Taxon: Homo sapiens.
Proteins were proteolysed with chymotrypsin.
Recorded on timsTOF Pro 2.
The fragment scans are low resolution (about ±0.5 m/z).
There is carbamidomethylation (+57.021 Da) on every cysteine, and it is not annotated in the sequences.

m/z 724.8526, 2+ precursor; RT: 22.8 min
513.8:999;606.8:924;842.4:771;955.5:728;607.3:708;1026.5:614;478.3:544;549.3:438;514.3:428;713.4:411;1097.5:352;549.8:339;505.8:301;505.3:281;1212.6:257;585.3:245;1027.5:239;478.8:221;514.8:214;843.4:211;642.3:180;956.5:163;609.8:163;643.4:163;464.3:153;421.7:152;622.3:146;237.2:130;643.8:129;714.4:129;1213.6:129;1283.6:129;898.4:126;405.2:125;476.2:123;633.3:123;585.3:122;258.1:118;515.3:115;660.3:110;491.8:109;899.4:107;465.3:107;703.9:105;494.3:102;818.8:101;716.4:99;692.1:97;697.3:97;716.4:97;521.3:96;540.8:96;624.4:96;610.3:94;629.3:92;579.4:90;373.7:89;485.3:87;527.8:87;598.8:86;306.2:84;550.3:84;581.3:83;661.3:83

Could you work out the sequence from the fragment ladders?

The precursor ion at m/z 724.8526 carries charge 2+, so its neutral mass is 1447.691 Da.

From the C-terminus, the y series, with water plus one proton (19.018) as its origin:
y2 237.2: +218.2 = a gap, perhaps A + F, or A + M(+15.99), or M + S
y? 494.3: +257.1 = a gap, perhaps A + W, or C(+57.02) + P, or E + K/Q, or R + T
y? 607.3: +113.0 = L/I
From the last y ion up to MH+: 841.4 = residues left unassigned

b ladder from the N-terminus, baseline proton = 1.007:
b? 585.3: +584.3 = residues left unassigned
b? 713.4: +128.1 = K/Q
b? 842.4: +129.0 = E
b? 955.5: +113.1 = L/I
b? 1026.5: +71.0 = A
b? 1097.5: +71.0 = A
b? 1212.6: +115.1 = D
b? 1283.6: +71.0 = A
The whole peptide (MH+ - H2O) lies 147.1 above the last b ion, matching F

These steps get as far as <gap 584.3>(K/Q)ELAADAF, leaving the gaps open. Any L could be I.

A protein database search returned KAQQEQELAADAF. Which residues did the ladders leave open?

584.3: KAQQE, 584.292 by calculation
The peptide's calculated mass is 1447.694 Da.

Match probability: 99%
Explained peaks: 237.2 is y2, 405.2 is y4-18, 476.2 is y5-18, 478.3 is b8^2, 494.3 is y5, 513.8 is b9^2, 549.3 is b10^2, 585.3 is b5, 606.8 is b11^2, 607.3 is y6, 713.4 is b6, 714.4 is b6+i, 842.4 is b7, 843.4 is b7+i, 955.5 is b8, 956.5 is b8+i, 1026.5 is b9, 1027.5 is b9+i, 1097.5 is b10, 1212.6 is b11, 1213.6 is b11+i, 1283.6 is b12